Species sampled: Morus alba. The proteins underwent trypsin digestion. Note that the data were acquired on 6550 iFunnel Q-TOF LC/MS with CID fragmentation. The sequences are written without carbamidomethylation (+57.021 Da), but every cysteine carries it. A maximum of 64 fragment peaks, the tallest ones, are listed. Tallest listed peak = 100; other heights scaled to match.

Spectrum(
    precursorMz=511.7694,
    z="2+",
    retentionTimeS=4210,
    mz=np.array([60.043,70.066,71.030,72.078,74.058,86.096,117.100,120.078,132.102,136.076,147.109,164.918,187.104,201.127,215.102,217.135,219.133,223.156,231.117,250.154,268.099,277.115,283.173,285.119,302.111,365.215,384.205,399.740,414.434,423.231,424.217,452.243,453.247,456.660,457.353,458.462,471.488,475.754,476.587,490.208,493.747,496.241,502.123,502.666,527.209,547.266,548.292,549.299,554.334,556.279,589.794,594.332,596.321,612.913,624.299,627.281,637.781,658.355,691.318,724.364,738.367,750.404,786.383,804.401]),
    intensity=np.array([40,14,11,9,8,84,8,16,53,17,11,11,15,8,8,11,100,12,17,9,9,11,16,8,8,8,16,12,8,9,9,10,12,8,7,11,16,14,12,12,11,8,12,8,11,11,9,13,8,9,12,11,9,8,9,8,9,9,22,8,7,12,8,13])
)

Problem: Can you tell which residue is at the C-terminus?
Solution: Leucine or isoleucine, i.e. L/I.

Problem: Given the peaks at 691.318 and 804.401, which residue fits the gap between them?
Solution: With a residue mass of 113.084, leucine or isoleucine (L/I) matches the gap of 113.083.

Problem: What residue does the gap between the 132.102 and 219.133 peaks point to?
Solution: Gap: 87.031 | Match: serine (S) | Residue mass: 87.032

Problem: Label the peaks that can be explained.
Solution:
  132.102 y1 +L
  219.133 y2 +S
  384.205 b3 +VFH
  547.266 b4 +Y
  691.318 b6 +GS
  804.401 b7 +I
  201.127 y2-H2O
  786.383 b7-H2O
  60.043 imm(S)
  72.078 imm(V)
  86.096 imm(L/I)
  120.078 imm(F)
  136.076 imm(Y)

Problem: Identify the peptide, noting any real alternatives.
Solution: VFHYGSISL
Confidence: 0.98